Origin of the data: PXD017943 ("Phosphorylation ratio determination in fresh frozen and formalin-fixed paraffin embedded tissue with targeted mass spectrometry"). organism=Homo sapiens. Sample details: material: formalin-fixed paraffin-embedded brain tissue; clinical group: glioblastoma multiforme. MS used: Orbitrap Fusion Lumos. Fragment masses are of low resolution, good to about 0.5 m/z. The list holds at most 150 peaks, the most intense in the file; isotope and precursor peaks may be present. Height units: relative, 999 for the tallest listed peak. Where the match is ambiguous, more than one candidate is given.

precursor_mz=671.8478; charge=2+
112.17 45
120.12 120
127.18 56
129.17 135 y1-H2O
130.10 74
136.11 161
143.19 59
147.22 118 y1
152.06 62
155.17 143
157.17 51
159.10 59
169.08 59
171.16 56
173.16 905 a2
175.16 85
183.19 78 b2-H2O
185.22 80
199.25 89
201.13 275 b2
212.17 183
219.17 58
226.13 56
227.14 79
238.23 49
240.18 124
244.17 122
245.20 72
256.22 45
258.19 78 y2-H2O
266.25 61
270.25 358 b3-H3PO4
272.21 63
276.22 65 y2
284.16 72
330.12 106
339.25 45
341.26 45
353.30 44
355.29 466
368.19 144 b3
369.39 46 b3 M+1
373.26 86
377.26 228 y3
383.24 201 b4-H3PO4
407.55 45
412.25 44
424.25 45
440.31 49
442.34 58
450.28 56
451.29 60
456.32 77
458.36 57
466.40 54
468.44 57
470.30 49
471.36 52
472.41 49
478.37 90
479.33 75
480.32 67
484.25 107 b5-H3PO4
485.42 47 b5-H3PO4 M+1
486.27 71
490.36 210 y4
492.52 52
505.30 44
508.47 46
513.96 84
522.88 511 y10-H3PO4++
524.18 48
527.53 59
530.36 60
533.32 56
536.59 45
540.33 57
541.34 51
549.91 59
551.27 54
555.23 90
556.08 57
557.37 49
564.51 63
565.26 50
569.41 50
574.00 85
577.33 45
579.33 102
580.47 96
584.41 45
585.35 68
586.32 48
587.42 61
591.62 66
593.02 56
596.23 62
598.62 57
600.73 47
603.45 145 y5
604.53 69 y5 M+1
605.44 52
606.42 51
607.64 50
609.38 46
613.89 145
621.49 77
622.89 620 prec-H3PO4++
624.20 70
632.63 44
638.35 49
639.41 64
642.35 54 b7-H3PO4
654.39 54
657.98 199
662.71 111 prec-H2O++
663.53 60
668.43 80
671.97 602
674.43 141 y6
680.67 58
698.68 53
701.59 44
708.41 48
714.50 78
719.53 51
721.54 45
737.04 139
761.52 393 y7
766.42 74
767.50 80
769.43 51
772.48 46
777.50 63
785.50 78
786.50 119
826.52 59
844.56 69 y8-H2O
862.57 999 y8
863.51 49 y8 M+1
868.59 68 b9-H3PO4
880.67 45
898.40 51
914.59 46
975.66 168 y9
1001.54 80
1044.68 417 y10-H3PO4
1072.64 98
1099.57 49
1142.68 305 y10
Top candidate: SIS(+79.97)ITSALLTEK
Assignment confidence: 99%
Formula: C55H100N13O23P
Calculated mass: 1341.6793 Da
Share of listed intensity explained: 44%
Bond coverage: 10 of 11
Neutral mass: 1341.681 Da
Order not fixed by the main ion series: S1-I2